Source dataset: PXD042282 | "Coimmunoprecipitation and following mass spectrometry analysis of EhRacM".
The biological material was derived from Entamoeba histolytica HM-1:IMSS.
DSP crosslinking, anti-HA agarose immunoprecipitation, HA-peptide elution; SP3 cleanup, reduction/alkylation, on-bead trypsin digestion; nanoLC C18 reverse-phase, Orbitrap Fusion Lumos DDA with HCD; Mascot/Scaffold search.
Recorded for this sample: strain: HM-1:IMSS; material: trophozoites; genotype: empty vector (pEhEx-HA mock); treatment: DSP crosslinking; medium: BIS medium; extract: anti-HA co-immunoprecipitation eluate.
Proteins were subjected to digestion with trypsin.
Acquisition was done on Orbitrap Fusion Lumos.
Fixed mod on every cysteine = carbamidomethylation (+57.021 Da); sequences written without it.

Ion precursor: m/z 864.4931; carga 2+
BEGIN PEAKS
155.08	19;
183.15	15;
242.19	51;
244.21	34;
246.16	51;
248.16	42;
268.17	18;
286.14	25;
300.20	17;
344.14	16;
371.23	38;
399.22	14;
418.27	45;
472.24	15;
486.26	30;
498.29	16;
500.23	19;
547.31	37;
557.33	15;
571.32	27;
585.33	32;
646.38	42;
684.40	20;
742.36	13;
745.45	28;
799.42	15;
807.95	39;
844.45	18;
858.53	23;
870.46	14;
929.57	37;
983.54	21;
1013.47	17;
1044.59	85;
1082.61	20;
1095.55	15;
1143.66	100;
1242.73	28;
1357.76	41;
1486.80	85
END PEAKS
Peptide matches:
1. LKEDVVDALVVEGITK - 99%
PTMs: none
Formula: C77H134N18O26
Error: -0.0 ppm
Matched intensity: 77%
Backbone bonds with an ion: 13 of 15
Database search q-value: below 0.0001
From protein: Uncharacterized protein (EHI_083620, C4M946)
Protein's organism: Entamoeba histolytica
Measured neutral mass: 1726.972 Da
Order not fixed by the main ion series: G13-I14, T15-K16
Peak identities: 242.19 -> b2, 248.16 -> y2, 286.14 -> int. VDA, 344.14 -> int. EDV, 371.23 -> b3, 399.22 -> int. VDAL, 418.27 -> y4, 472.24 -> int. KEDV, 486.26 -> b4, 547.31 -> y5, 557.33 -> a5, 585.33 -> b5, 646.38 -> y6, 684.40 -> b6, 745.45 -> y7, 799.42 -> b7, 807.95 -> y15 2+, 858.53 -> y8, 870.46 -> b8, 929.57 -> y9, 983.54 -> b9, 1044.59 -> y10, 1082.61 -> b10, 1143.66 -> y11, 1242.73 -> y12, 1357.76 -> y13, 1486.80 -> y14